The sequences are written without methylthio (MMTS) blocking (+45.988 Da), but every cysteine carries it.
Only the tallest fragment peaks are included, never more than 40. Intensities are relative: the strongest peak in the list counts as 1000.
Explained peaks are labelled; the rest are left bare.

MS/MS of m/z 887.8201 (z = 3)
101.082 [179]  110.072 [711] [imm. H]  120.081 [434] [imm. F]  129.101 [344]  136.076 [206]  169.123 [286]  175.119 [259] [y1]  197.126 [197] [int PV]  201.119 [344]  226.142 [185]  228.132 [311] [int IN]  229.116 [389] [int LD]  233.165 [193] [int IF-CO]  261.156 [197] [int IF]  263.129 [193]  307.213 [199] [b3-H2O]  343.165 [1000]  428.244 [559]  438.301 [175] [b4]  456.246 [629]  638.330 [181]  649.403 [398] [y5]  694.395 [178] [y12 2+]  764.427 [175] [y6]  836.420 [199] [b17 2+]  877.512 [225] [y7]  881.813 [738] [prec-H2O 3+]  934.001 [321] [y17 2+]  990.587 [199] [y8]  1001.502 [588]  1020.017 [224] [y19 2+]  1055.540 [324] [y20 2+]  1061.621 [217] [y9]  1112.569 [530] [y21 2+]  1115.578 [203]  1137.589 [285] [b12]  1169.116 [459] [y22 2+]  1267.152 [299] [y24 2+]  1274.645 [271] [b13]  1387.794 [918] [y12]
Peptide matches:
1. KPVINAGDGVGEHPTQALLDIFTIR | 99%
Precursor error: +3.7 ppm | Intensity explained: 65% | Backbone bonds with an ion: 14 of 24 | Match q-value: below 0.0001 | Protein: Multifunctional protein CAD (CAD, A0A8V0Y085) | Protein's organism: Gallus gallus | Observed mass: 2660.438 Da | Order taken from the database: P2-V3, G7-D8, G9-E12, P14-Q16, I21-I24

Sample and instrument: Taxon: Gallus gallus. Enzyme: trypsin. MS used: Q Exactive.